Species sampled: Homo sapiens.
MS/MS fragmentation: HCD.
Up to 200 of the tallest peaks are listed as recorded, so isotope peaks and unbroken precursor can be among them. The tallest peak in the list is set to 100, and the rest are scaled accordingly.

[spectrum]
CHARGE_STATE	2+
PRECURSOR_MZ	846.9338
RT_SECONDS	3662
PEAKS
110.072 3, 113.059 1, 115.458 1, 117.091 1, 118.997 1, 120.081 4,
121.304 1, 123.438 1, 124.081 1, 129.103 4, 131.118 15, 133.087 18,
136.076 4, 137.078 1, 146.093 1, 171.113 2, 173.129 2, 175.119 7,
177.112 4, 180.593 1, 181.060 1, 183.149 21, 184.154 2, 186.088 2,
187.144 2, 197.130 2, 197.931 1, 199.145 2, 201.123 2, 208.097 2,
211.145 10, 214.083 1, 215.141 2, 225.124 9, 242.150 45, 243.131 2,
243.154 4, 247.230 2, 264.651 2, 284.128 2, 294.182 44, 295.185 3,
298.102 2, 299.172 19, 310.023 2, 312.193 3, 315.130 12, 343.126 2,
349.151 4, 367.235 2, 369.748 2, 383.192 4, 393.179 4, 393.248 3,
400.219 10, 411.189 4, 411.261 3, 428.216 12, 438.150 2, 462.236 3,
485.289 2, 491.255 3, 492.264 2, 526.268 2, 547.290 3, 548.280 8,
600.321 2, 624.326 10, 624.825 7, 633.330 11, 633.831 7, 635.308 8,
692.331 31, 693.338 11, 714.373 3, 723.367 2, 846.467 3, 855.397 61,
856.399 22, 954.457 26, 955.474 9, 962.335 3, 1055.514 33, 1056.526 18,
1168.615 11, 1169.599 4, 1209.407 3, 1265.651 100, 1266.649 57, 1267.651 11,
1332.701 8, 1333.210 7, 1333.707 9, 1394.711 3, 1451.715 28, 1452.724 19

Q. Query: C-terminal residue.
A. Arginine, R.

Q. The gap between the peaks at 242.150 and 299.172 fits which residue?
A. With a residue mass of 57.021, glycine (G) matches the gap of 57.022.

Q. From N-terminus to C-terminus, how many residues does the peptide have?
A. It contains 16 residues.

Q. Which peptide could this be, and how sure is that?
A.
1. LQGEPLTVYGSGSQTR, probability 0.99

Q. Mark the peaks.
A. 136.076 Y immonium, 173.129 internal TV-CO, 175.119 y1, 183.149 internal PL-CO, 184.154 internal PL-CO 13C, 186.088 internal QG, 187.144 internal LT-CO, 197.130 internal LT-H2O, 201.123 internal TV, 211.145 internal PL, 215.141 internal LT, 225.124 b2-NH3, 242.150 b2, 243.154 b2 13C, 294.182 internal PLT-H2O, 295.185 internal PLT-H2O 13C, 299.172 b3, 312.193 internal PLT, 315.130 internal QGE, 400.219 a4, 411.189 b4-NH3, 411.261 internal PLTV, 428.216 b4, 491.255 y4, 548.280 y5, 624.326 y12-H2O^2, 624.825 y12-H2O^2 13C, 633.330 y12^2, 633.831 y12^2 13C, 635.308 y6, 692.331 y7, 693.338 y7 13C, 855.397 y8, 856.399 y8 13C, 954.457 y9, 1055.514 y10, 1265.651 y12, 1266.649 y12 13C, 1267.651 y12 13C2, 1451.715 y14, 1452.724 y14 13C

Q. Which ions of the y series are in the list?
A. y1, y4, y5, y6, y7, y8, y9, y10, y12 and y14.

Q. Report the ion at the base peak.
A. The annotation at m/z 1265.651 is y12, which stands for the last 12 residues (PLTVYGSGSQTR), charge 1+.